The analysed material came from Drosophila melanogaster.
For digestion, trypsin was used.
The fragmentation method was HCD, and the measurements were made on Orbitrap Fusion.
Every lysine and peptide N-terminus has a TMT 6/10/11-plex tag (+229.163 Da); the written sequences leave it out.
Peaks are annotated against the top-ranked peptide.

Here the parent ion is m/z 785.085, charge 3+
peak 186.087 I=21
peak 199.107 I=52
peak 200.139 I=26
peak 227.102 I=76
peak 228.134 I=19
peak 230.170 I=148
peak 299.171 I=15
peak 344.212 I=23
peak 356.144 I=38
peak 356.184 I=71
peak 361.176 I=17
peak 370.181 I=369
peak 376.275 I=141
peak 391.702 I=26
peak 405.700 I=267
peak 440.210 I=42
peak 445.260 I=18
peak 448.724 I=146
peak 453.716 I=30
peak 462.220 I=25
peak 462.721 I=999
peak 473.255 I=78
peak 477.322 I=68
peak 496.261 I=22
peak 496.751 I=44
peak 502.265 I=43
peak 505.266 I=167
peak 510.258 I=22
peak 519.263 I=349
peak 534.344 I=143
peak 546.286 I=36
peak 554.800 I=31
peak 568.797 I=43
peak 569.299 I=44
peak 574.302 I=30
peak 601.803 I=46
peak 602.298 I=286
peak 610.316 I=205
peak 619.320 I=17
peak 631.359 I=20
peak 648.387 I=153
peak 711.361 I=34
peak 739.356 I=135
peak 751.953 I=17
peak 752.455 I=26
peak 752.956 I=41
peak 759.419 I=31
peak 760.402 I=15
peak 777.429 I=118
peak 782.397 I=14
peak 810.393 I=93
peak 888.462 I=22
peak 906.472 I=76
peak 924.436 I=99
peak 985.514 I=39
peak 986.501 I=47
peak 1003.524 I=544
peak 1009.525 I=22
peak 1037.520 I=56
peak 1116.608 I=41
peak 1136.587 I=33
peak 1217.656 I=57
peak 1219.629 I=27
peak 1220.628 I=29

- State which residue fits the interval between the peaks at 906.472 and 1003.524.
  The residue mass of proline (P) is 97.053, which matches the gap of 97.052.

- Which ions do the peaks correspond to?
  y1 +K at 376.28; y2 +T at 477.32; y3 +G at 534.34; y4 +N at 648.39; y5 +E at 777.43; y6 +E at 906.47; y7 +P at 1003.52; y7^2+ at 502.27; y8 +L at 1116.61; y9 +T at 1217.66; b1 +N at 344.21; b2 +E at 473.26; b3 +E at 602.30; b4 +H at 739.36; b4^2+ at 370.18; b5 +A at 810.39; b5^2+ at 405.70; b6 +N at 924.44; b6^2+ at 462.72; b7 +L at 1037.52; b7^2+ at 519.26; b8 +V at 1136.59; b8^2+ at 568.80; b9^2+ +T at 619.32; y4-NH3 at 631.36; y5-H2O at 759.42; y5-NH3 at 760.40; y6-H2O at 888.46; y7-H2O at 985.51; y7-NH3 at 986.50; b4-H2O^2+ at 361.18; b6-H2O^2+ at 453.72; b7-H2O^2+ at 510.26; b9-H2O at 1219.63; b9-H2O^2+ at 610.32; a2 at 445.26; a3 at 574.30; a4 at 711.36; a5 at 782.40; a7 at 1009.53; AN internal at 186.09; PE-CO internal at 199.11; NL-CO internal at 200.14; PE internal at 227.10; NL internal at 228.13; ANL internal at 299.17; PEE internal at 356.14; cleaved tag at 230.17; b8^2+ isotope at 569.30; b9-H2O isotope at 1220.63

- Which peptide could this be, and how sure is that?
  NEEHANLVTLPEENGTK
P(correct): 0.99

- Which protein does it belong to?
  Protein lap4 (scrib, Q7KRY7), residues 487 to 503 (other genes whose proteins hold it: 1).

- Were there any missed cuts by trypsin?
  The peptide contains none.

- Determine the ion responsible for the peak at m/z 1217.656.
  m/z 1217.656 represents y9, namely the last 9 residues (TLPEENGTK), charge 1+.